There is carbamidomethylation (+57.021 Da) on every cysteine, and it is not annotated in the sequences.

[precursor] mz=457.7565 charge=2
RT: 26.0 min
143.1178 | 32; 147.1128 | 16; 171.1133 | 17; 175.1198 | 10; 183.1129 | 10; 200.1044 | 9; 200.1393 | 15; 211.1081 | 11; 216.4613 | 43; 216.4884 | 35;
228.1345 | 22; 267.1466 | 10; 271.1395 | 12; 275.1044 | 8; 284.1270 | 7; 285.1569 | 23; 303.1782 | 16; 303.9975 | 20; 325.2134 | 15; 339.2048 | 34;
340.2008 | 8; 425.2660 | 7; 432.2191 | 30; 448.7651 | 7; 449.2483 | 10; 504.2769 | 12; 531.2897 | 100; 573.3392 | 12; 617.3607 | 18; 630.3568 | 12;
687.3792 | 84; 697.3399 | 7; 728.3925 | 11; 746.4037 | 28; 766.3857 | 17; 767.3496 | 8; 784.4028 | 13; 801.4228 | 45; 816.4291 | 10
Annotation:
m/z 175.1198: y1 +R
m/z 303.1782: y3 +AG
m/z 432.2191: y4 +E
m/z 531.2897: y5 +V
m/z 630.3568: y6 +V
m/z 687.3792: y7 +G
m/z 801.4228: y8 +N
m/z 228.1345: b2 +IN
m/z 285.1569: b3 +G
m/z 784.4028: y8-NH3
m/z 211.1081: b2-NH3
m/z 267.1466: b3-H2O
m/z 200.1393: a2
m/z 449.2483: prec-NH3++
m/z 271.1395: NGV internal
Possible peptides:
#1 INGVVEAGR - 0.99
Modified residues: none
Theoretical neutral mass: 913.4981 Da
Mass error: +0.3 ppm
Backbone bonds with an ion: 7 of 8
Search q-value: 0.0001
Protein match: Spectrin beta chain (sptbn1, A0AB13A3L2)
Species: Danio rerio
Neutral mass: 913.498 Da
Order not shown by the fragments: A7-G8

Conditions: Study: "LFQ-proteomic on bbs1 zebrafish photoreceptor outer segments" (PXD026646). Material from Danio rerio was analysed. Sample details: material: photoreceptor outer segments (retina); genotype: bbs1 knockout; time: adult, 5 months; extract: sucrose gradient enriched outer segments. Peptides were produced with trypsin as the protease. Instrument and fragmentation method: Q Exactive HF, HCD.